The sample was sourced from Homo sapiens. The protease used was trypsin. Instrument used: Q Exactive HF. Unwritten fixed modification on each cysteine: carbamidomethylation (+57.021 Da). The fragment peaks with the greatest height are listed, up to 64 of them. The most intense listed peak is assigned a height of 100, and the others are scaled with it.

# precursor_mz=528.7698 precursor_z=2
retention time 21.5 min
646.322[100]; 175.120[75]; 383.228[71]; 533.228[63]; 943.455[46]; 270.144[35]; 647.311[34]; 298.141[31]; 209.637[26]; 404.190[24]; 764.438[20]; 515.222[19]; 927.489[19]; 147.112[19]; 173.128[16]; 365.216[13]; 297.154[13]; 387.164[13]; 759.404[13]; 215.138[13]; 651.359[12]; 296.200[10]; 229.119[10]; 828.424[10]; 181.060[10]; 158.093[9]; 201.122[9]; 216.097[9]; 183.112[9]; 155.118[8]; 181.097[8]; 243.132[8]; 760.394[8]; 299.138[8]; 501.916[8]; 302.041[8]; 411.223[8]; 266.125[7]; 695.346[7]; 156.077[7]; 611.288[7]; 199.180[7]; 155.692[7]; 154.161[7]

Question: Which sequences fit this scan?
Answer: IDS[-18.0106]LLENDR (prob. 85%); another sequence or form (prob. 15%)

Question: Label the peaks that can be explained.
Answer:
- 155.118: int(S[-18.0106]L-CO)
- 158.093: y1-NH3
- 175.120: y1
- 183.112: int(S[-18.0106]L)
- 201.122: a2
- 229.119: b2
- 270.144: a3
- 296.200: int(S[-18.0106]LL)
- 298.141: b3
- 383.228: a4
- 387.164: y3-NH3
- 404.190: y3
- 411.223: b4
- 515.222: y4-H2O
- 533.228: y4
- 646.322: y5
- 759.404: y6
- 828.424: y7
- 943.455: y8

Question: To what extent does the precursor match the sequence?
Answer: Expected m/z 528.7696; deviation +0.3 ppm.

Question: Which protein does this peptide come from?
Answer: Clusterin (CLU, P10909), residues 159 to 167.

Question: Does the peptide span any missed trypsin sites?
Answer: None were missed.

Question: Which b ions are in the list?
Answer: b2, b3 and b4.